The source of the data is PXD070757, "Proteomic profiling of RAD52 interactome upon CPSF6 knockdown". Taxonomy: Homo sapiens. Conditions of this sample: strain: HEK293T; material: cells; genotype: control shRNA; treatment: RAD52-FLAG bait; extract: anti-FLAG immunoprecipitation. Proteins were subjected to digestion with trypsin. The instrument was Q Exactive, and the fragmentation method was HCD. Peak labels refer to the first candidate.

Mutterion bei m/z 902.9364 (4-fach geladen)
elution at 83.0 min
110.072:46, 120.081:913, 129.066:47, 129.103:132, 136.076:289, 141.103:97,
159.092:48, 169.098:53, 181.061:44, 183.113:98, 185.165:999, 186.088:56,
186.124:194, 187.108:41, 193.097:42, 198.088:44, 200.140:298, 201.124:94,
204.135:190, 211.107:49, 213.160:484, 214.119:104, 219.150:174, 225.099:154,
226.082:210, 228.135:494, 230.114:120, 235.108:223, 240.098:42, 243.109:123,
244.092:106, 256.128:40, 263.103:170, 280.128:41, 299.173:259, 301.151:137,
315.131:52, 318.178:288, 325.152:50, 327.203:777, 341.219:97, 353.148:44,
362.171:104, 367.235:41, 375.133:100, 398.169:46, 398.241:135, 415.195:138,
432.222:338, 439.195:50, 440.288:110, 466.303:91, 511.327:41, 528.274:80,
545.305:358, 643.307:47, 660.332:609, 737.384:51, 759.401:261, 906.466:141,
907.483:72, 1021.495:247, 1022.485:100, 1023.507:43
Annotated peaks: 204.14 (y2), 318.18 (y3), 432.22 (y4), 545.31 (y5), 660.33 (y6), 759.40 (y7), 906.47 (y8), 1021.50 (y9), 213.16 (b2), 327.20 (b3), 440.29 (b4), 511.33 (b5), 129.10 (y1-H2O), 186.12 (y2-H2O), 187.11 (y2-NH3), 301.15 (y3-NH3), 415.20 (y4-NH3), 528.27 (y5-NH3), 643.31 (y6-NH3), 737.38 (b7-NH3), 185.17 (a2), 183.11 (internal SI-H2O), 186.09 (internal AN), 200.14 (internal IN-CO), 201.12 (internal SI), 214.12 (internal NV), 225.10 (internal HS), 226.08 (internal NE-H2O), 228.14 (internal IN), 230.11 (internal TQ), 235.11 (internal DF-CO), 243.11 (internal QN), 244.09 (internal NE), 263.10 (internal DF), 299.17 (internal NLA), 315.13 (internal ANE), 341.22 (internal INL), 362.17 (internal VDF), 375.13 (internal NEM), 110.07 (immonium H), 120.08 (immonium F), 136.08 (immonium Y), 159.09 (immonium W)
Interpretation: VINLANEMFGYNGWAHSITQQNVDFVDLNNGK (confidence 90%)
Formula: C160H238N44O50S
Calculated mass: 3607.7154 Da
Precursor mass error: +0.3 ppm
Explained intensity: 88%
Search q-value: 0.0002